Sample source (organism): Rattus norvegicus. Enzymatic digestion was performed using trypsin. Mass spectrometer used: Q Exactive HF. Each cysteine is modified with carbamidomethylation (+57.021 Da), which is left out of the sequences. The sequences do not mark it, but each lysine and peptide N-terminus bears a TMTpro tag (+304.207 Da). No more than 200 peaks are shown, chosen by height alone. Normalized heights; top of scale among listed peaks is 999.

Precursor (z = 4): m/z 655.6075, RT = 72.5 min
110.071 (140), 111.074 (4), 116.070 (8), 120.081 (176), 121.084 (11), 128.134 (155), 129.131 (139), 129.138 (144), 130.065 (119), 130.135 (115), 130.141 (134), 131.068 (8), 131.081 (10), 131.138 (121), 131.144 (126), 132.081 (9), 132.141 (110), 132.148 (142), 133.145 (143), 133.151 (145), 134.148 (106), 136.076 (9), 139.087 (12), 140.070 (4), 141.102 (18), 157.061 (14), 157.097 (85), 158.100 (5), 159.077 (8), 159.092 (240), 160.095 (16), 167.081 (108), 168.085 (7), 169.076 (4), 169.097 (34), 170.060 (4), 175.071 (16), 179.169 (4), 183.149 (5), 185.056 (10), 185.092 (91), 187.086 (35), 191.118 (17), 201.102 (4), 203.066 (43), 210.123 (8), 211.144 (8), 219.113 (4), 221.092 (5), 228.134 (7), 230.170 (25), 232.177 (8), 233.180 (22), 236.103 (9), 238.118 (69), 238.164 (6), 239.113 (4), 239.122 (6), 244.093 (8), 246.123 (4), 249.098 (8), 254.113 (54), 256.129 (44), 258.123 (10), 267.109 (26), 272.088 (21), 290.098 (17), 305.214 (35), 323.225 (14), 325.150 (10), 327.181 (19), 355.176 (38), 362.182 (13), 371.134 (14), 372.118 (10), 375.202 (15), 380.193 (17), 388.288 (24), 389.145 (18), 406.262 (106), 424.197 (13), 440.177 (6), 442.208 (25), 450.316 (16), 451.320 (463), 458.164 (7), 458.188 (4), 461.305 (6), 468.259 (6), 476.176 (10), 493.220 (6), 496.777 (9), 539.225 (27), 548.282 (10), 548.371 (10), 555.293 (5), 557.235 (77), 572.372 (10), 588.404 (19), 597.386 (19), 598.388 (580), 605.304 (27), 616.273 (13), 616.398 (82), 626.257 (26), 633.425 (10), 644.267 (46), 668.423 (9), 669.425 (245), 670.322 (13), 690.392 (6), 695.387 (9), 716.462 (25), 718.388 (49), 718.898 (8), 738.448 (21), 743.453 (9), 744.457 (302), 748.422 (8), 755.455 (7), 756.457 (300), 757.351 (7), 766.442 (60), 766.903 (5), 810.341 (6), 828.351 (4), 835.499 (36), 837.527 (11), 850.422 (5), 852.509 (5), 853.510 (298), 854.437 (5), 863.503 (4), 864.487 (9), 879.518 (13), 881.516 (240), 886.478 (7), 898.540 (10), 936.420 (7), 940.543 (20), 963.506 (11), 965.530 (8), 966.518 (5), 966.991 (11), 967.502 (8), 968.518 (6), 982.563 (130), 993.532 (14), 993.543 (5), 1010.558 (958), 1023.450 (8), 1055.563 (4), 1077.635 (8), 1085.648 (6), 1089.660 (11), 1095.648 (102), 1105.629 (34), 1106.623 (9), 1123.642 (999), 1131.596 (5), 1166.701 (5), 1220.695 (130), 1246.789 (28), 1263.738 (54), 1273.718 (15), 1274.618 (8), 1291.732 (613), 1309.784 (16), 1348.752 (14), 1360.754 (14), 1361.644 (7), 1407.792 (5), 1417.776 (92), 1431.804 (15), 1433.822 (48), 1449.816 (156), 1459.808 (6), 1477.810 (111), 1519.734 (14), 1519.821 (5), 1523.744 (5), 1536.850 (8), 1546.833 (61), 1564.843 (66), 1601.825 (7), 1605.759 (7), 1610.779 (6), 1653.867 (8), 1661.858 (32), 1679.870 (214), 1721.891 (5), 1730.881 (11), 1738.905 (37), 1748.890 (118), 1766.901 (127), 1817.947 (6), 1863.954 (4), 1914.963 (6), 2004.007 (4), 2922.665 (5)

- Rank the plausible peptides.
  {"TPLQHELPAWSDSPSAFK": "99%"}

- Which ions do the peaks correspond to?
  451.32 y1, 598.39 y2, 669.43 y3, 756.46 y4, 853.51 y5, 940.54 y6, 1055.56 y7, 1738.91 y13, 2004.01 y15, 406.26 b1, 616.40 b3, 744.46 b4, 881.52 b5, 1010.56 b6, 1123.64 b7, 1220.70 b8, 1291.73 b9, 1477.81 b10, 1564.84 b11, 1679.87 b12, 1766.90 b13, 1863.95 b14, 738.45 y4-H2O, 835.50 y5-H2O, 863.50 b5-H2O, 864.49 b5-NH3, 993.53 b6-NH3, 496.78 b6-H2O 2+, 1105.63 b7-H2O, 1273.72 b9-H2O, 1459.81 b10-H2O, 1546.83 b11-H2O, 1661.86 b12-H2O, 1748.89 b13-H2O, 966.99 b15-H2O 2+, 588.40 a3, 716.46 a4, 982.56 a6, 1095.65 a7, 1263.74 a9, 1449.82 a10, 1536.85 a11, 131.08 internal-SA-CO, 141.10 internal-PA-CO, 157.10 internal-SP-CO, 159.08 internal-SA, 167.08 internal-SP-H2O, 169.10 internal-PA, 175.07 internal-SD-CO, 183.15 internal-PL-CO, 185.06 internal-SD-H2O, 185.09 internal-SP, 191.12 internal-AF-CO, 203.07 internal-SD, 211.14 internal-PL, 219.11 internal-AF, 238.12 internal-PSA-H2O, 239.11 internal-HE-CO, 249.10 internal-HE-H2O, 256.13 internal-PSA, 258.12 internal-AW, 267.11 internal-HE, 272.09 internal-SDS-H2O, 290.10 internal-SDS, 355.18 internal-PAW, 362.18 internal-HEL-H2O, 371.13 internal-WSD-H2O, 380.19 internal-HEL, 389.15 internal-WSD, 442.21 internal-PAWS, 468.26 internal-LPAW, 476.18 internal-WSDS, 557.24 internal-PAWSD, 605.30 internal-PLQHE, 644.27 internal-PAWSDS, 718.39 internal-PLQHEL, 110.07 immonium H, 120.08 immonium F, 159.09 immonium W, 305.21 whole tag, 128.13 reporter ion, 129.13 reporter ion, 129.14 reporter ion, 130.14 reporter ion, 130.14 reporter ion, 131.14 reporter ion, 131.14 reporter ion, 132.14 reporter ion, 132.15 reporter ion, 133.15 reporter ion, 133.15 reporter ion, 134.15 reporter ion, 111.07 immonium H isotope, 121.08 immonium F isotope, 158.10 internal-SP-CO isotope, 160.10 immonium W isotope, 168.09 internal-SP-H2O isotope, 239.12 internal-PSA-H2O isotope, 1106.62 b7-H2O isotope

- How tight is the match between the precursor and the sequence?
  We calculate m/z 655.6070, so the error is +0.7 ppm.